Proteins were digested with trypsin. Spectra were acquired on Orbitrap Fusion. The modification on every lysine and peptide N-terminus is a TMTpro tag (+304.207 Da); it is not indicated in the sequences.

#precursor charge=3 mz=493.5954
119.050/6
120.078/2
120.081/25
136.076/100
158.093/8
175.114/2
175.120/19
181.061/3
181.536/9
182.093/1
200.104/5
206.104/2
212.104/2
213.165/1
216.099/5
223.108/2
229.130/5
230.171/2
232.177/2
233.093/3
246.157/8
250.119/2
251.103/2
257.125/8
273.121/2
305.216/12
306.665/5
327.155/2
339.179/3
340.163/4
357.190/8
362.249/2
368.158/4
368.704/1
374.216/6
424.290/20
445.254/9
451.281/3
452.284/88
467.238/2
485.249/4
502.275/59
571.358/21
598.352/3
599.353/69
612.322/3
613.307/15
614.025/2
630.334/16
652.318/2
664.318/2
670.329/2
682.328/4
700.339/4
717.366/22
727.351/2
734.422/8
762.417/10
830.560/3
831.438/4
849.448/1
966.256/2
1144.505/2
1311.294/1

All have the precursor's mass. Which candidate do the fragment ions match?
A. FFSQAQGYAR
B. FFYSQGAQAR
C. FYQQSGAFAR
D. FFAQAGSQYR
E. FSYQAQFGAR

B
Looking at matched b and y ions, we get 4 for A, 11 for B, 3 for C, 3 for D and 3 for E.

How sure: very strong
Matched peaks: 136.076 (immonium Y), 452.284 (b1), 599.353 (b2), 502.275 (y5), 120.081 (immonium F), 717.366 (y7), 571.358 (a2), 424.290 (a1), 175.120 (y1), 630.334 (y6), 613.307 (y6-NH3), 305.216 (cleaved tag), 762.417 (b3), 445.254 (y4), 158.093 (y1-NH3), 357.190 (y3-NH3), 734.422 (a3), 257.125 (int QGA), 246.157 (y2), 374.216 (y3), 200.104 (int AQ), 229.130 (y2-NH3), 216.099 (int SQ), 831.438 (b4-H2O), 700.339 (y7-NH3), 485.249 (y5-NH3), 233.093 (int YS-H2O), 223.108 (int YS-CO), 273.121 (int SQG), 251.103 (int YS), 849.448 (b4)